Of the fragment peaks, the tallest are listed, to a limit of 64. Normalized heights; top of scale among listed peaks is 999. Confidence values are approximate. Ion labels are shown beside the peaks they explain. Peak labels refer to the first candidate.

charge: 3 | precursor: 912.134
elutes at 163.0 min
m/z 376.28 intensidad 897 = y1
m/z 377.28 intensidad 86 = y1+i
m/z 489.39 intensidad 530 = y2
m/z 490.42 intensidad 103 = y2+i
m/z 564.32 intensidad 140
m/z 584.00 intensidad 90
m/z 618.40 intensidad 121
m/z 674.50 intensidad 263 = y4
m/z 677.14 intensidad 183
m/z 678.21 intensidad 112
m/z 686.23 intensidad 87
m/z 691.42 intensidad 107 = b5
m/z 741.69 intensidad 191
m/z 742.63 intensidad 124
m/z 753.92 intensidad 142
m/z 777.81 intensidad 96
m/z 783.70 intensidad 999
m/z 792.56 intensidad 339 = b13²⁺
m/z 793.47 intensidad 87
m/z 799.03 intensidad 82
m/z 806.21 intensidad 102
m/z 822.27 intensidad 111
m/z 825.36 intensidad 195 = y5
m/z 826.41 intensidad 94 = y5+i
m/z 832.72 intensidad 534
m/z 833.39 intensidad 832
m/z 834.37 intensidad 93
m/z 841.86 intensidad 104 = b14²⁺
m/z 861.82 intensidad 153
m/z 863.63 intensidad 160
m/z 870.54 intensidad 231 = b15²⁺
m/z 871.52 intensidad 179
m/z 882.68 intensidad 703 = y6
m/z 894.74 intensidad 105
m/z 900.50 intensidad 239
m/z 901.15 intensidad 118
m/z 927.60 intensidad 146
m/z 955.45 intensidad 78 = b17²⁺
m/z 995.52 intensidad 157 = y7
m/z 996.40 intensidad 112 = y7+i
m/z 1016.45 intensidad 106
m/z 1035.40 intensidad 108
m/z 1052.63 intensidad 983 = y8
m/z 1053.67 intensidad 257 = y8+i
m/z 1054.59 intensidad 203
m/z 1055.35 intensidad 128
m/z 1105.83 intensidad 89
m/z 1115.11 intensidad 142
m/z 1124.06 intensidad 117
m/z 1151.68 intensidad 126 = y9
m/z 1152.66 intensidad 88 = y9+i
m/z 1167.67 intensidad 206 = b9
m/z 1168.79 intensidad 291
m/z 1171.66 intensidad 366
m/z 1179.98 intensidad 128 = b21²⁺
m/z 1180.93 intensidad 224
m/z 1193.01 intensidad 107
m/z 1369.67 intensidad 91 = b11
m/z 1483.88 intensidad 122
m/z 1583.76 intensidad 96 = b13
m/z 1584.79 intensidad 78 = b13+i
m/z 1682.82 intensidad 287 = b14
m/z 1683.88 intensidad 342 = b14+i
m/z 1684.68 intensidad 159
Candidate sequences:
  [TMT6plex]-SGETSDTFISDLTVGLGC[Trioxidation]GQLK[TMT6plex]: probable
Formula: C110[13C]8H194N26[15N]2O43S
Calculated mass: 2733.3784 Da
Intensity explained: 47%
Bonds covered: 11 of 21
Protein match: phosphopyruvate hydratase (PAPYR_1396, A0SNX4)
Protein positions: 377-398
Neutral mass: 2733.380 Da

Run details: Origin (species): Paratrimastix pyriformis. The sample: material: cells; tmt channels: differential centrifugation subcellular fractions (LOPIT). Protein cleavage by trypsin. Acquisition details: instrument Orbitrap Fusion, fragmentation CID. MS2 resolution: low (0.5 m/z tolerance).